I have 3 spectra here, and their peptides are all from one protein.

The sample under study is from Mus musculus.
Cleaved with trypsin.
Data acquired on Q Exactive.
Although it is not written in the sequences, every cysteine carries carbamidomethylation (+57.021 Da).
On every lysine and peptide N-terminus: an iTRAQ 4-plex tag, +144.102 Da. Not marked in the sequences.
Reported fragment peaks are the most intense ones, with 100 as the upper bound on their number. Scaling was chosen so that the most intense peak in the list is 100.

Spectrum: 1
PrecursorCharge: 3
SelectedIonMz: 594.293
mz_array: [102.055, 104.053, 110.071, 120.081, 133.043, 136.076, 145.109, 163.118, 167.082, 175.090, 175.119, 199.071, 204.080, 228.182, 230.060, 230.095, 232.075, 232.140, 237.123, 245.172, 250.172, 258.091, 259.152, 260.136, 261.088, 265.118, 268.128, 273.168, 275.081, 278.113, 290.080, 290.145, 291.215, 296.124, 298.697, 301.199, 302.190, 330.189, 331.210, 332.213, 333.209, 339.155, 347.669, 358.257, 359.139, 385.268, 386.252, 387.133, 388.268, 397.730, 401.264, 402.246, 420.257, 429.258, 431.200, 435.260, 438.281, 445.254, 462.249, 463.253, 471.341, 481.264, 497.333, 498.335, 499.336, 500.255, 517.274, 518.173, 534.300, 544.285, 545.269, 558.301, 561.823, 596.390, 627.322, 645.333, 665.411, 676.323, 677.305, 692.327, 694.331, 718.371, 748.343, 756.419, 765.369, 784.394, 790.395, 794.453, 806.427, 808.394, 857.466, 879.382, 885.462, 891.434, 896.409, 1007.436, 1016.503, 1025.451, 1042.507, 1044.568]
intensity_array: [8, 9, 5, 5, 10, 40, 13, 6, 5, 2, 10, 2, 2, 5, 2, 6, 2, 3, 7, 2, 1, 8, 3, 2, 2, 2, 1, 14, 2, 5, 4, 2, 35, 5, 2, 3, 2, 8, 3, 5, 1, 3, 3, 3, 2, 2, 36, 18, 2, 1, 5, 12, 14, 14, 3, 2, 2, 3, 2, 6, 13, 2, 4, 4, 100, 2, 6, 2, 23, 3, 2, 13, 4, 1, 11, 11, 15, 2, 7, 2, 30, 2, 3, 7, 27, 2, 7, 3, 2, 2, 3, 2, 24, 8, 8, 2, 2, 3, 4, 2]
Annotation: 291.215 = y1, 420.257 = y2, 534.300 = y3, 694.331 = y4, 347.669 = y4^2+, 765.369 = y5, 896.409 = y6, 1025.451 = y7, 273.168 = b1, 386.252 = b2, 499.336 = b3, 596.390 = b4, 756.419 = b5, 885.462 = b6, 1016.503 = b7, 402.246 = y2-18, 517.274 = y3-17, 676.323 = y4-18, 677.305 = y4-17, 339.155 = y4-17^2+, 748.343 = y5-17, 879.382 = y6-17, 1007.436 = y7-18, 245.172 = a1, 358.257 = a2, 471.341 = a3, 857.466 = a6, 204.080 = AC-28 internal, 230.095 = PC-28 internal, 232.075 = AC internal, 258.091 = PC internal, 261.088 = EM internal, 275.081 = CN internal, 290.080 = CE internal, 387.133 = PCE internal, 518.173 = PCEM internal, 102.055 = imm E, 104.053 = imm M, 133.043 = imm C(cam), 145.109 = tag ion
Assignment: QLLPCEMACNEK
Probability: 0.99
Close rivals: none

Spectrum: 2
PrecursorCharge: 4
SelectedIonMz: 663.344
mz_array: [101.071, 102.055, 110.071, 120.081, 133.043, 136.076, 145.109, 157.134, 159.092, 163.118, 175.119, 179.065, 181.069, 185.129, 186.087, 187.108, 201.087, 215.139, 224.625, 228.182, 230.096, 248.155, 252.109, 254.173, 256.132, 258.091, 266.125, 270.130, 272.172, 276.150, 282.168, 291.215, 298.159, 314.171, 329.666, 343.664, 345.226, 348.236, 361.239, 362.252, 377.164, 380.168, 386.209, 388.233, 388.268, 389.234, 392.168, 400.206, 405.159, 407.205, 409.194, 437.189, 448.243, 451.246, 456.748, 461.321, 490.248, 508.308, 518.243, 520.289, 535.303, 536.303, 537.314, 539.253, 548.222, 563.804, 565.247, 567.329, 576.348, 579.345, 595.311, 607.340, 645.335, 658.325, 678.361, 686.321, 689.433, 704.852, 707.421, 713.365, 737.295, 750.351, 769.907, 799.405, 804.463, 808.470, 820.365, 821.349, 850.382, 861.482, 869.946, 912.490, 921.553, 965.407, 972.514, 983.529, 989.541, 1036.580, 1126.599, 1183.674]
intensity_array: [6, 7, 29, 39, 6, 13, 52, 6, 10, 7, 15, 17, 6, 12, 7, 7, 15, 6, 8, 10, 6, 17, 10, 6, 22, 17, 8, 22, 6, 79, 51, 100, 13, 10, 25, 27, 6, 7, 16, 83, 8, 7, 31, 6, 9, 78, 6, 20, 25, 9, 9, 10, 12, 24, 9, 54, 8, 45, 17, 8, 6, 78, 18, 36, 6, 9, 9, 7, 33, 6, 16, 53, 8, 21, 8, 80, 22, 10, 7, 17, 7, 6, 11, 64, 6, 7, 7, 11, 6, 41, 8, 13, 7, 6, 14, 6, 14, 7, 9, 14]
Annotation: 291.215 = y1, 362.252 = y2, 461.321 = y3, 576.348 = y4, 689.433 = y5, 804.463 = y6, 861.482 = y7, 989.541 = y8, 1126.599 = y9, 563.804 = y9^2+, 713.365 = y12^2+, 769.907 = y13^2+, 869.946 = y15^2+, 282.168 = b1, 539.253 = b3, 270.130 = b3^2+, 686.321 = b4, 343.664 = b4^2+, 799.405 = b5, 400.206 = b5^2+, 912.490 = b6, 456.748 = b6^2+, 983.529 = b7, 972.514 = y8-17, 704.852 = y12-17^2+, 254.173 = a1, 658.325 = a4, 157.134 = IA-28 internal, 185.129 = IA internal, 186.087 = GQ internal, 201.087 = AE internal, 230.096 = PC-28 internal, 252.109 = NH internal, 258.091 = PC internal, 266.125 = HQ internal, 314.171 = IAE internal, 380.168 = QNH internal, 405.159 = PCF internal, 437.189 = GQNH internal, 518.243 = PCFI internal, 101.071 = imm Q, 102.055 = imm E, 110.071 = imm H, 120.081 = imm F, 133.043 = imm C(cam), 145.109 = tag ion
Assignment: HPCFIIAEIGQNHQGDIDVAK
Probability: 0.99
Close rivals: none

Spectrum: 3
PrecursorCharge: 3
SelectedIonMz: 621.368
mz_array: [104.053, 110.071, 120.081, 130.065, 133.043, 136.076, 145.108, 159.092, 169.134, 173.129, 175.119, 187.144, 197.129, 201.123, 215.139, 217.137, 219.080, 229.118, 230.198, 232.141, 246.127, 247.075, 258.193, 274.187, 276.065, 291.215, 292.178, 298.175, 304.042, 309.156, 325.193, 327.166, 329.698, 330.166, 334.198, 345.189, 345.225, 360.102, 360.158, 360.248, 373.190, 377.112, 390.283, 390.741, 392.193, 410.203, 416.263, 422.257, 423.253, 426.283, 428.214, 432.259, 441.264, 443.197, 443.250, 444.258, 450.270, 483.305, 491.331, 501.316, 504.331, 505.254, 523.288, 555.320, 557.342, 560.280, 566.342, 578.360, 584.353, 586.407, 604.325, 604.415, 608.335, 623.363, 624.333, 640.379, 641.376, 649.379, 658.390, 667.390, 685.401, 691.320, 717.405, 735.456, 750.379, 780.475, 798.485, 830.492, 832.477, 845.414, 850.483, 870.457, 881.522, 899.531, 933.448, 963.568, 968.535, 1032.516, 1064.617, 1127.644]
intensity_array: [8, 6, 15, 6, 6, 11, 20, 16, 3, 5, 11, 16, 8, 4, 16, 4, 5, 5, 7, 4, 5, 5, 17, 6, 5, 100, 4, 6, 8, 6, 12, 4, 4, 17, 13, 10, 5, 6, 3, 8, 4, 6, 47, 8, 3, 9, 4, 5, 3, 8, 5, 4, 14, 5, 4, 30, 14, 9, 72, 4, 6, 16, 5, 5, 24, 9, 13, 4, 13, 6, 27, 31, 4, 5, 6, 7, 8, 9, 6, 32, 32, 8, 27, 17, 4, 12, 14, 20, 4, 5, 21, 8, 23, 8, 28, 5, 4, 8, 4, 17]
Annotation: 291.215 = y1, 390.283 = y2, 491.331 = y3, 604.415 = y4, 735.456 = y5, 850.483 = y6, 963.568 = y7, 1064.617 = y8, 258.193 = b1, 426.283 = b3, 483.305 = b4, 584.353 = b5, 685.401 = b6, 798.485 = b7, 899.531 = b8, 1127.644 = b10, 274.187 = y1-17, 586.407 = y4-18, 832.477 = y6-18, 566.342 = b5-18, 667.390 = b6-18, 780.475 = b7-18, 881.522 = b8-18, 230.198 = a1, 173.129 = TV-28 internal, 187.144 = TL-28 internal, 197.129 = TL-18 internal, 201.123 = TV internal, 215.139 = TL internal, 219.080 = DM-28 internal, 229.118 = LD internal, 247.075 = DM internal, 327.166 = PAGT internal, 330.166 = TLD internal, 360.158 = LDM internal, 428.214 = PAGTT internal, 443.250 = LTLD internal, 104.053 = imm M, 145.108 = tag ion
Assignment: IPAGTTLTLDMLTVK
Probability: 0.99
Close rivals: none

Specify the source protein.
N-acetylneuraminate-9-phosphate synthase (Nans, Q99J77).

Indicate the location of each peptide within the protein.
HPCFIIAEIGQNHQGDIDVAK (17-37), QLLPCEMACNEK (279-290), IPAGTTLTLDMLTVK (301-315).

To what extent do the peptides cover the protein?
The peptides include 48 of the 359 residues of the protein (13%).